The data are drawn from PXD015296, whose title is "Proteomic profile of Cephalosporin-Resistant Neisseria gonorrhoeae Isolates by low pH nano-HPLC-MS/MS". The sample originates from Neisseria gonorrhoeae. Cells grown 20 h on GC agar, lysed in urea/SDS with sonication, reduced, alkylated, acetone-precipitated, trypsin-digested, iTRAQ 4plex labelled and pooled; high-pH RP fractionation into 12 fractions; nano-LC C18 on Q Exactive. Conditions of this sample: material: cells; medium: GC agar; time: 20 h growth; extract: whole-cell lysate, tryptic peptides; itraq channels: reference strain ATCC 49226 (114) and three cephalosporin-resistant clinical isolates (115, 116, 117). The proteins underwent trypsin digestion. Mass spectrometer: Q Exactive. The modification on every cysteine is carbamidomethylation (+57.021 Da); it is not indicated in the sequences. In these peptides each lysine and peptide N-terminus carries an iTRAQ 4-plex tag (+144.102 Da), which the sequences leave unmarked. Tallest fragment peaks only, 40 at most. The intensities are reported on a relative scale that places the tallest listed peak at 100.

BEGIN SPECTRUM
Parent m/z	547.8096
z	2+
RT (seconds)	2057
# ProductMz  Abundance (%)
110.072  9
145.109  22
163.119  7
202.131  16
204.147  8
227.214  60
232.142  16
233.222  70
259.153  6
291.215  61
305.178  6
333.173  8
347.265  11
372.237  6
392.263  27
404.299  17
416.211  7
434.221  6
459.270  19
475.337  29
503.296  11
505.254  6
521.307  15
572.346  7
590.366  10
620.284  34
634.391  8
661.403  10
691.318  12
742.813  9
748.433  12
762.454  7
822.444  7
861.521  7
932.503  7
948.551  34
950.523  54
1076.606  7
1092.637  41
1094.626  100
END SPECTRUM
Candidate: GMTADALK, probability 99%
Precursor mass error: +0.1 ppm; Cleavages seen: 7 of 7; Observed mass: 1093.605 Da
Peak annotations: 291.22 is y1 | 404.30 is y2 | 475.34 is y3 | 590.37 is y4 | 661.40 is y5 | 762.45 is y6 | 202.13 is b1 | 333.17 is b2 | 434.22 is b3 | 505.25 is b4 | 620.28 is b5 | 691.32 is b6 | 572.35 is y4-H2O | 416.21 is b3-H2O | 305.18 is a2 | 145.11 is tag ion
Probably co-isolated: SLNIETK [z=2] - 392.26 is y2 | 459.27 is b3 | 521.31 is y3 | 634.39 is y4 | 748.43 is y5 | 861.52 is y6